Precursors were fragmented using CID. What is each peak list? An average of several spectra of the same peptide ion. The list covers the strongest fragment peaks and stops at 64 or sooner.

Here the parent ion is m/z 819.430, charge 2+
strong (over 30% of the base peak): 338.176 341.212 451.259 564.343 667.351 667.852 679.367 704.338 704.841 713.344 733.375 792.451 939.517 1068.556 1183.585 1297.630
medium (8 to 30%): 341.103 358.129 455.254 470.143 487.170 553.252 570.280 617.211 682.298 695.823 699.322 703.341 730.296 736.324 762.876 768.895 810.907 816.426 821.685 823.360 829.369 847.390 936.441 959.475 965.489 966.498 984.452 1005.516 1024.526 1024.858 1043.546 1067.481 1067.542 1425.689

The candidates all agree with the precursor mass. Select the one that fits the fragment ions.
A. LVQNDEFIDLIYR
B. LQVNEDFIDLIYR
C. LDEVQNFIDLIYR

Answer A: LVQNDEFIDLIYR. Matching the b and y ions to the spectrum gives 17 for A, 13 for B and 9 for C.

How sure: near certain
Interpreted peaks: 338.176 [y2]; 451.259 [y3]; 564.343 [y4]; 679.367 [y5]; 792.451 [y6]; 939.517 [y7]; 1068.556 [y8]; 1183.585 [y9]; 1297.630 [y10]; 1425.689 [y11]; 713.344 [y11++]; 762.876 [y12++]; 341.212 [b3]; 455.254 [b4]; 570.280 [b5]; 699.322 [b6]; 959.475 [b8]; 704.338 [y11-H2O++]; 553.252 [b5-NH3]; 682.298 [b6-NH3]; 829.369 [b7-NH3]; 810.907 [precursor-NH3++]; 358.129 [int(QND)]; 487.170 [int(QNDE)]; 704.841 [y11-H2O++ 13C]